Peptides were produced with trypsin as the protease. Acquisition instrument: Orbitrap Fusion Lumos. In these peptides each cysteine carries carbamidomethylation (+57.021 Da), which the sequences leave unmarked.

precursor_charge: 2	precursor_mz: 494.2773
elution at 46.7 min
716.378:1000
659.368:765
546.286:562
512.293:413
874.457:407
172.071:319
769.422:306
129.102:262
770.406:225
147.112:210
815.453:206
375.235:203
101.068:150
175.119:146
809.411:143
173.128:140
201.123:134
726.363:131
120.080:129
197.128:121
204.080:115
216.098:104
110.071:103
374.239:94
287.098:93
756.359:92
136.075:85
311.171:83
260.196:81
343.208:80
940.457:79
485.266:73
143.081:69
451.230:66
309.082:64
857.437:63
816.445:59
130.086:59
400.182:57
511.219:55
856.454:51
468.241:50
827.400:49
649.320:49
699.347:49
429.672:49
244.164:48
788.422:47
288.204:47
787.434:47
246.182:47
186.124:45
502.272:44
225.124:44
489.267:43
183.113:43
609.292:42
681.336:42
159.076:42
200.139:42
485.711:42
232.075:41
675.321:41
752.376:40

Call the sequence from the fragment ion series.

A precursor at m/z 494.2773 with charge 2+ means a neutral mass of 986.540 Da.

From the C-terminus, the y series, with water plus one proton (19.018) as its origin:
y1 147.112: +128.094 = K
y2 260.196: +113.084 = L/I
y3 374.239: +114.043 = N
y4 489.267: +115.028 = D
y5 546.286: +57.019 = G
y6 659.368: +113.082 = L/I
y7 787.434: +128.066 = Q
y8 874.457: +87.023 = S
Gap between the last y ion and the whole peptide (MH+): 113.09 = L/I

The peptide in the match is LSQLGDNIK, at 986.540 Da by calculation. These steps cannot tell L from I.

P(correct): 99%
Matched peaks:
  129.102 y1-H2O
  130.086 y1-NH3
  147.112 y1
  173.128 a2
  183.113 b2-H2O
  201.123 b2
  260.196 y2
  287.098 internal GDN
  311.171 b3-H2O
  374.239 y3
  400.182 internal LGDN
  485.266 precursor-H2O^2
  489.267 y4
  546.286 y5
  659.368 y6
  769.422 y7-H2O
  770.406 y7-NH3
  787.434 y7
  856.454 y8-H2O
  857.437 y8-NH3
  874.457 y8